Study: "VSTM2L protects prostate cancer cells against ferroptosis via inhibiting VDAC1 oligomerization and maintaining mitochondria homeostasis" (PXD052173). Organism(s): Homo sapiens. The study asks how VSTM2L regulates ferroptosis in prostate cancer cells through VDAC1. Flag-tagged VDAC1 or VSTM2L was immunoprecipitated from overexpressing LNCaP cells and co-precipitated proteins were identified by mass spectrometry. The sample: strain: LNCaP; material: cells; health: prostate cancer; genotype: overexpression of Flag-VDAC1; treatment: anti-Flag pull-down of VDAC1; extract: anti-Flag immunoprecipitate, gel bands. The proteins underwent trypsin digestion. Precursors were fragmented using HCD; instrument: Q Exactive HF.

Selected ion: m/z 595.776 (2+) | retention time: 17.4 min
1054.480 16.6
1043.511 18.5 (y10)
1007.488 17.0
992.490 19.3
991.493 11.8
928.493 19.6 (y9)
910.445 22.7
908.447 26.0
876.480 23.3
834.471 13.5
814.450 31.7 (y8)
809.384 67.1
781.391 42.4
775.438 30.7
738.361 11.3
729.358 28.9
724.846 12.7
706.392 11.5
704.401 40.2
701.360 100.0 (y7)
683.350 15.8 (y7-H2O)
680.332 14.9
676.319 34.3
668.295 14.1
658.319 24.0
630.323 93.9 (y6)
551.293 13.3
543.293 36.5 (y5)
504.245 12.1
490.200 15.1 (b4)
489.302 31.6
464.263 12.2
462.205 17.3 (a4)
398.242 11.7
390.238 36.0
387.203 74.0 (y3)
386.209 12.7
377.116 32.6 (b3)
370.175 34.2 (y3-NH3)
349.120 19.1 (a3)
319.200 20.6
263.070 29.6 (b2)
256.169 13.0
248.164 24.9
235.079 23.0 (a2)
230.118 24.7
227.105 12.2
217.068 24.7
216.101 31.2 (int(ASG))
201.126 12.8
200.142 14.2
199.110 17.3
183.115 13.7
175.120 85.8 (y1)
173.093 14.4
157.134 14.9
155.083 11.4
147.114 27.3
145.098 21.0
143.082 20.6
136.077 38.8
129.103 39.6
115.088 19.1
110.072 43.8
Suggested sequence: M(+15.99)S(+27.99)NLASGVPDR - 0.75; else (+27.99)-M(+15.99)SNLASGVPDR - 0.15
Precursor neutral mass: 1189.537 Da